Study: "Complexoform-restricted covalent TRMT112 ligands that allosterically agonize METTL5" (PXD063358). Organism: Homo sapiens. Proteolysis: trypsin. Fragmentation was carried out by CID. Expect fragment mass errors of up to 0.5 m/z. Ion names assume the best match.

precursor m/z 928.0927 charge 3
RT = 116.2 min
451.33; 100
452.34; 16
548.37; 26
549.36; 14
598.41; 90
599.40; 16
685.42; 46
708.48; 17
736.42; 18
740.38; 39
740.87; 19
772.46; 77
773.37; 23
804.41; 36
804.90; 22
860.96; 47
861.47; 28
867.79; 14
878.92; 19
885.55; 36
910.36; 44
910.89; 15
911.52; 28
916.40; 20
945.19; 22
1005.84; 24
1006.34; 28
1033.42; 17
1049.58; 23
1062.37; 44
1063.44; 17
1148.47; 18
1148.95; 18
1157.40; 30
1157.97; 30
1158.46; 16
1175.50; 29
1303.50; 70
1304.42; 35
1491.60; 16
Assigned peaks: 451.33 (y1), 452.34 (y1 isotope), 598.41 (y2), 599.40 (y2 isotope), 685.42 (y3), 740.38 (y10++), 772.46 (y4), 773.37 (y4 isotope), 804.41 (y11++), 860.96 (y12++), 867.79 (b15++), 885.55 (y5), 916.40 (b8-NH3 or y13-H2O++), 1006.34 (b17++), 1033.42 (y15++), 1049.58 (b18++), 1062.37 (b9), 1063.44 (b9 isotope), 1148.95 (y17++), 1157.40 (b20-H2O++ or b10-H2O), 1175.50 (b10), 1303.50 (b11), 1304.42 (b11 isotope), 1491.60 (b13)
Suggested sequence: NQDETEDTELQGMNEYLSSFK(tmtpro) - confident, 99%
PTMs: a TMTpro tag on K21
Backbone bonds with an ion: 12 of 20
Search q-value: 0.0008
Protein: Chromodomain-helicase-DNA-binding protein 4 (CHD4, Q14839)
Location: 1261-1281
Organism: Homo sapiens
Neutral mass: 2781.256 Da